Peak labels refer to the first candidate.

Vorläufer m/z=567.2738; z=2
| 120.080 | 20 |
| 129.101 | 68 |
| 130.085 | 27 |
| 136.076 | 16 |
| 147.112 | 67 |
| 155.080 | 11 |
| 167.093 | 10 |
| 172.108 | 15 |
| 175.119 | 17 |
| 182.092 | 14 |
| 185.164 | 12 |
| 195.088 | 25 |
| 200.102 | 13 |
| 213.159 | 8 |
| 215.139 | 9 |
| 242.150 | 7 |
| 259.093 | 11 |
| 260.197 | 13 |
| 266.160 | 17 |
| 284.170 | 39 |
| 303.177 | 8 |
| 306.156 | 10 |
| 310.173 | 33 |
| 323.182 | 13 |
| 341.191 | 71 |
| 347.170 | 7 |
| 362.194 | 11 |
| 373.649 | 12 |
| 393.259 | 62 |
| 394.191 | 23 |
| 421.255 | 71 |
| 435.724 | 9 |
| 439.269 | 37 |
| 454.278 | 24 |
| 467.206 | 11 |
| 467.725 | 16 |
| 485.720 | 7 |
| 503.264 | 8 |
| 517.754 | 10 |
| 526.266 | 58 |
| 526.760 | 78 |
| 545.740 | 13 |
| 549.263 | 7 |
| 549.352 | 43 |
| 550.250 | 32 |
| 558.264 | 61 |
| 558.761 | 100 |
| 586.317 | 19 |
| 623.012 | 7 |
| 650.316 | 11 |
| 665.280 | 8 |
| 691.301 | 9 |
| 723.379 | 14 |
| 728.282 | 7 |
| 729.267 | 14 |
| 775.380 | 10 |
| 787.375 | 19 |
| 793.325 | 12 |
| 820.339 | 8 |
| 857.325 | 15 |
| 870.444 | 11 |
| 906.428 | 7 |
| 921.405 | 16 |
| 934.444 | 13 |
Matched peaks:
m/z 147.112: y1
m/z 260.197: y2
m/z 650.316: y5
m/z 787.375: y6
m/z 394.191: y6++
m/z 934.444: y7
m/z 467.725: y7++
m/z 200.102: b2
m/z 347.170: b3
m/z 373.649: b6++
m/z 129.101: y1-H2O
m/z 130.085: y1-NH3
m/z 586.317: y5-CH4SO
m/z 723.379: y6-CH4SO
m/z 362.194: y6-CH4SO++
m/z 870.444: y7-CH4SO
m/z 435.724: y7-CH4SO++
m/z 182.092: b2-H2O
m/z 467.206: b4-NH3
m/z 728.282: b6-H2O
m/z 729.267: b6-NH3
m/z 857.325: b7-NH3
m/z 172.108: a2
m/z 558.264: precursor-H2O++
m/z 558.761: precursor-NH3++
m/z 120.080: F immonium
Best candidate: QAFHM[Oxidation]DQLK
ID confidence: high, 99%
Elemental formula: C49H76N14O15S | Mass error: -0.4 ppm | Explained intensity: 42% | Protein match: SWI/SNF complex subunit SMARCC2 (swsn-1, H8ESF3) | Location: 520-528 | Taxon: Caenorhabditis elegans | Order not shown by the fragments: Q1-A2, M5-D6

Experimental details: The sample was sourced from Caenorhabditis elegans. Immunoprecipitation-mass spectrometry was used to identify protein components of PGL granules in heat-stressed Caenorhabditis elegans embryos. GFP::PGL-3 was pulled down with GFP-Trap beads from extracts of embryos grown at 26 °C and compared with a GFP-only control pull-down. Peptides were produced with trypsin as the protease. Fragmentation by HCD; spectra measured on Orbitrap Exploris 480.